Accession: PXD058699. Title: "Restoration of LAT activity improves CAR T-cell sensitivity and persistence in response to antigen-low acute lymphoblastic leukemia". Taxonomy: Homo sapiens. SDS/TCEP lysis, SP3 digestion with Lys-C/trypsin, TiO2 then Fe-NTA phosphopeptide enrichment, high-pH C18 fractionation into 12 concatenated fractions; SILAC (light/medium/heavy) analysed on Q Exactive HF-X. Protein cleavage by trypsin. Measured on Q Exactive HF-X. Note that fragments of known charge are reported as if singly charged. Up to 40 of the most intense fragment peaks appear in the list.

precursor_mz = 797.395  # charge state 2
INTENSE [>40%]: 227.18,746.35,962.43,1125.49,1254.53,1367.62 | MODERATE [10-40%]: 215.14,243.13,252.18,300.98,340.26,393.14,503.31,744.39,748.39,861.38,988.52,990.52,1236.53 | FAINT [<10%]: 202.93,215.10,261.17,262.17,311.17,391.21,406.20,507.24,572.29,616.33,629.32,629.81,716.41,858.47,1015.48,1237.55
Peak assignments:
internal LE-CO: 215.14
b2: 227.18
internal LE: 243.13
y2-H2O: 262.17
b3: 340.26
y3-H2O: 391.21
y4: 572.29
y6: 746.35
y7: 861.38
y8: 962.43
y9: 1125.49
y10-H2O: 1236.53
y10: 1254.53
y11: 1367.62
First choice: LLLEYTDSSYEEK(+4.03) - 0.99
Formula: C71H104[2H]4N14O27 | Calculated mass: 1592.7759 Da | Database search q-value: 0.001 | Measured neutral mass: 1592.775 Da | Order not shown by the fragments: Y10-K13